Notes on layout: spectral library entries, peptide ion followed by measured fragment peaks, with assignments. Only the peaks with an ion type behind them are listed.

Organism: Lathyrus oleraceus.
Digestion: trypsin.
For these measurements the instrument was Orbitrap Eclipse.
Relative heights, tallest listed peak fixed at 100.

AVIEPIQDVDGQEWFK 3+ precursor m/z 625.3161
120.080 13 Imm-F
129.101 11 y1-H2O
130.085 12 y1-NH3
143.117 58 a2
147.112 16 y1
159.091 11 Imm-W
171.112 22 b2
183.148 40 PI-CO internal
187.107 14 DV-CO internal
211.143 14 PI internal
215.102 6 DV internal
215.138 9 IE-CO internal
243.133 21 IE internal
244.092 16 QD internal
284.196 16 b3
294.181 24 y2
301.113 7 DGQ internal
315.129 6 GQE internal
339.202 24 PIQ internal
340.188 15 IEP internal
385.244 6 a4
413.239 21 b4
430.156 13 DGQE internal
454.229 65 PIQD internal
480.259 22 y3
510.291 16 b5
591.289 7 y4-H2O
609.302 17 y4
617.776 6 y10-NH3(2+)
623.374 12 b6
668.324 6 PIQDVD internal
720.335 6 y5-NH3
731.360 7 y12(2+)
794.382 44 y6
866.460 16 b8
891.394 7 y7-H2O
909.409 100 y7
1008.478 16 y8
1105.484 6 y9-H2O
1123.503 27 y9
1234.533 7 y10-NH3
1235.543 8 y10-NH3+i
1251.556 8 y10
Assignment confidence: 0.99

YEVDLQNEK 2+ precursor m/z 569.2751
84.044 3 Imm-E-H2O
84.080 3 Imm-K-NH3
86.096 4 Imm-L/I
102.055 2 Imm-E
129.102 7 y1-H2O
130.086 3 y1-NH3
136.075 100 Imm-Y
147.113 6 y1
201.123 5 EV-CO internal
215.102 2 VD internal
226.081 2 NE-H2O internal
229.118 2 EV internal
242.150 4 LQ internal
243.109 2 QN internal
244.093 3 NE internal
258.145 3 y2-H2O
265.118 100 a2
276.156 4 y2
293.113 68 b2
357.177 3 DLQ internal
372.150 2 QNE internal
373.172 6 y3-NH3
390.199 21 y3
392.181 3 b3
456.245 2 VDLQ internal
471.221 2 DLQN internal
500.246 5 y4-H2O
501.232 10 y4-NH3
518.258 13 y4
614.312 2 y5-NH3
631.342 37 y5
728.363 2 y6-H2O
729.342 3 y6-NH3
746.369 57 y6
827.427 3 y7-H2O
828.405 5 y7-NH3
845.437 97 y7
956.468 6 y8-H2O
974.479 20 y8
Assignment confidence: 0.99

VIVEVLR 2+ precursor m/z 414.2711
84.044 1 Imm-E-H2O
86.096 60 Imm-L/I
158.092 3 y1-NH3
175.119 17 y1
185.165 64 a2
213.160 15 b2
229.118 10 VE internal
271.177 8 y2-NH3
288.203 3 y2
328.187 6 VEV internal
342.202 2 IVE internal
370.245 4 y3-NH3
387.271 15 y3
441.271 1 b4
498.303 2 y4-H2O
499.288 1 y4-NH3
516.314 28 y4
598.356 2 y5-NH3
615.381 100 y5
728.465 12 y6
Assignment confidence: 0.99

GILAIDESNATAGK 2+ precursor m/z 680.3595
129.102 35 y1-H2O
130.086 10 y1-NH3
143.118 45 a2
147.113 30 y1
171.113 22 b2
204.134 11 y2
275.172 16 y3
284.197 63 b3
327.240 13 a4
355.234 47 b4
376.219 16 y4
447.258 9 y5
561.299 9 y6
648.333 27 y7
777.374 31 y8
892.400 100 y9
1005.482 80 y10
1076.518 60 y11
1189.602 10 y12
Assignment confidence: 0.99

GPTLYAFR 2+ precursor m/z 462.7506
86.096 38 Imm-L/I
120.080 89 Imm-F
127.086 44 a2
136.075 23 Imm-Y
155.081 18 b2
158.092 5 y1-NH3
175.118 24 y1
187.143 7 TL-CO internal
197.127 8 TL-H2O internal
215.138 12 TL internal
238.118 17 b3-H2O
256.128 24 b3
305.160 10 y2-NH3
322.186 7 y2
376.197 6 y3-NH3
393.224 32 y3
539.267 7 y4-NH3
556.287 100 y4
669.372 59 y5
770.419 55 y6
Assignment confidence: 0.99

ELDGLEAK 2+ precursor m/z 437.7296
84.044 50 Imm-E-H2O
84.080 60 Imm-K-NH3
86.096 100 Imm-L/I
88.039 9 Imm-D
102.055 13 a1
129.102 86 y1-H2O
130.086 35 y1-NH3
147.113 42 y1
200.139 7 y2-H2O
201.123 16 y2-NH3
215.139 50 a2
218.150 44 y2
225.123 22 b2-H2O
286.141 12 LDG internal
329.183 34 y3-H2O
340.150 10 b3-H2O
347.192 23 y3
397.172 15 b4-H2O
415.183 9 b4
517.298 43 y5
614.315 9 y6-H2O
632.325 59 y6
Assignment confidence: 0.99